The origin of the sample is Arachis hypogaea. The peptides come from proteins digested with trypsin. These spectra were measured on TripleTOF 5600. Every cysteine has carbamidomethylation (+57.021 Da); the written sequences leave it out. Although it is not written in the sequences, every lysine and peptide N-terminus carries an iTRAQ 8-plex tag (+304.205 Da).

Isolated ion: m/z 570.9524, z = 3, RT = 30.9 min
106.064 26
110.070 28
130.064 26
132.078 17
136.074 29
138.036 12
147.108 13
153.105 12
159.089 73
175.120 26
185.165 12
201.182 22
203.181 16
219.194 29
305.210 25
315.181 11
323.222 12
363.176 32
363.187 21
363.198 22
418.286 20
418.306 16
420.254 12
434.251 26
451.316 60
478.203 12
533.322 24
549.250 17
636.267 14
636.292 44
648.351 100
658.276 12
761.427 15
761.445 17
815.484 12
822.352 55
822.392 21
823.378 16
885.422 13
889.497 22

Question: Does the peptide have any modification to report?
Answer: No modifications to list.

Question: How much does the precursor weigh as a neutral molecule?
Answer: That works out to 1709.835 Da: (m/z − 1.00728) × 3.

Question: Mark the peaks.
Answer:
175.120	y1
305.210	intact tag
363.176	y3
478.203	y4
533.322	b2
549.250	y5
636.267	y6
648.351	b3
761.427	b4
822.352	y7
889.497	b5

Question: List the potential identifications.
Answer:
* IDDLQWSADGMR	0.99

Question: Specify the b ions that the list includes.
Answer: b2, b3, b4 and b5.

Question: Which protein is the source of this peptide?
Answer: Uncharacterized protein (Ahy_A09g042154, A0A445BEX1), residues 173 to 184 (shared; other genes: 1).